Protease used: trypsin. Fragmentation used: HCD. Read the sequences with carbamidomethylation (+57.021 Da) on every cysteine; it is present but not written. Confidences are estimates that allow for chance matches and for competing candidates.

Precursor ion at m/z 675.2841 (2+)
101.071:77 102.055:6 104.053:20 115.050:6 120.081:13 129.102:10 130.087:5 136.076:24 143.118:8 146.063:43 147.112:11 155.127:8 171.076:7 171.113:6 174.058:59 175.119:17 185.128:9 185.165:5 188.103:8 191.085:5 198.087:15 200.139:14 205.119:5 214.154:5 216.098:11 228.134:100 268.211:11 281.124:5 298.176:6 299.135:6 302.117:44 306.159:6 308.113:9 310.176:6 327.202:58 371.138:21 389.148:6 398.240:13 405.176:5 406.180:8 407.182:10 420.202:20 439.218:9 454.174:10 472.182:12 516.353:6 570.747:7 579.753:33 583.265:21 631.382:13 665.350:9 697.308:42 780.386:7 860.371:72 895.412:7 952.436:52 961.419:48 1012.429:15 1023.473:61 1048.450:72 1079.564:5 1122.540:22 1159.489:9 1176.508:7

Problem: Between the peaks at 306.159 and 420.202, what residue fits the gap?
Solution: The gap comes to 114.043. The residue that fits is asparagine (N), residue mass 114.043.

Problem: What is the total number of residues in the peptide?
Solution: 10 residues in total.

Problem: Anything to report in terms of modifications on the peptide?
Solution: Yes, acetylation on the N-terminus.

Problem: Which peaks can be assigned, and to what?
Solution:
- y1, 175.119
- y2, 306.159
- y3, 420.202
- y4, 583.265
- y5, 697.308
- y6, 860.371
- y7, 961.419
- y8, 1048.450
- y9, 1176.508
- b1, 174.058
- b2, 302.117
- b3, 389.148
- y9-NH3, 1159.489
- y9-H2O²⁺, 579.753
- b3-H2O, 371.138
- b4-H2O, 472.182
- a1, 146.063
- int(QS-CO), 188.103
- int(QS-H2O), 198.087
- int(QS), 216.098
- imm Q, 101.071
- imm M, 104.053
- imm Y, 136.076

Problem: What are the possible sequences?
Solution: (+42.01)-MQSTYNYNMR (very high)

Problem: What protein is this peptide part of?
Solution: Double-stranded RNA-binding protein Staufen homolog 1 (STAU1, O95793), residues 99 to 108.

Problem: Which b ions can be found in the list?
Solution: b1, b2 and b3.

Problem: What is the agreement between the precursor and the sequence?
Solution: We calculate m/z 675.2843, so the error is -0.3 ppm.